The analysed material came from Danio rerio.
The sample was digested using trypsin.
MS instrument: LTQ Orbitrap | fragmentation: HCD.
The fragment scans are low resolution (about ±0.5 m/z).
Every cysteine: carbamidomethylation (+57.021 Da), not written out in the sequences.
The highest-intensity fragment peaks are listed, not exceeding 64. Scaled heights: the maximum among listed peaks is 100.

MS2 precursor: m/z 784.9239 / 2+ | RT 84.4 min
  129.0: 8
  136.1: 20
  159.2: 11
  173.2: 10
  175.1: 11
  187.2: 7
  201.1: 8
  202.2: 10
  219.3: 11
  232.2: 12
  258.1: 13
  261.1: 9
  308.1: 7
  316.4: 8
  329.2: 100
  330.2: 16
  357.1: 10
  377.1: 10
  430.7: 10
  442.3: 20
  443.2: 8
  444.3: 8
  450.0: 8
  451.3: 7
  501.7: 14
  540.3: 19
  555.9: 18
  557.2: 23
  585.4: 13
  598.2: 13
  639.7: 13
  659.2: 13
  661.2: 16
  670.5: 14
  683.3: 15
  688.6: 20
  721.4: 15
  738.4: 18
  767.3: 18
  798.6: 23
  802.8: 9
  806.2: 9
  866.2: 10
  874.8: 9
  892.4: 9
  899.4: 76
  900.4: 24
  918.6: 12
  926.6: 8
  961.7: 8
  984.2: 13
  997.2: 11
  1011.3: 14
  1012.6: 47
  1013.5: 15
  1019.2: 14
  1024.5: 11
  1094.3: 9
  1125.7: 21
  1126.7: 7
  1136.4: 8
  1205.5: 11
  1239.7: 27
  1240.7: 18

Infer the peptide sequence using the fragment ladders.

The precursor ion (m/z 784.9239, charge 2+) has a neutral mass of 1567.833 Da.

Start at 19.018 (water plus a proton) and follow the y series from the C-terminus:
y1 175.1: +156.1 = R
y2 232.2: +57.1 = G
y3 329.2: +97.0 = P
y4 442.3: +113.1 = L/I
y(n) 798.6: +356.3 = a gap, left open
y(n) 899.4: +100.8 = T
y(n) 1012.6: +113.2 = L/I
y(n) 1125.7: +113.1 = L/I
y(n) 1239.7: +114.0 = N
From the end of the y ladder to the whole peptide (MH+): 329.1 = a gap, left open

With a proton (1.007) as the starting point, the b ladder from the N-terminus reads:
b2 202.2: +201.2 = a gap, perhaps N + S
b(n) 557.2: +355.0 = a gap, left open
b(n) 670.5: +113.3 = L/I

Joining the ladders at b 202.2 and y 1239.7: 127.9 = K/Q

What the steps support is [201.2 Da](K/Q)NLLT[356.3 Da]LPGR; they leave the rest open. Any L could be I.

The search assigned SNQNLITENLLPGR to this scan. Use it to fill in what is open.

The gap of 201.2 is SN, calculated 201.075.
The gap of 356.3 is ENL, calculated 356.170.
Peptide mass: 1567.832 Da (calculated).

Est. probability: 0.99
Peaks accounted for:
329.2 y3
899.4 y8
1012.6 y9
1239.7 y11
557.2 b5
798.6 y7
1125.7 y10
442.3 y4
540.3 b5-NH3
1013.5 y9 13C
670.5 b6
232.2 y2
175.1 y1
202.2 b2
443.2 y4 13C
1126.7 y10 13C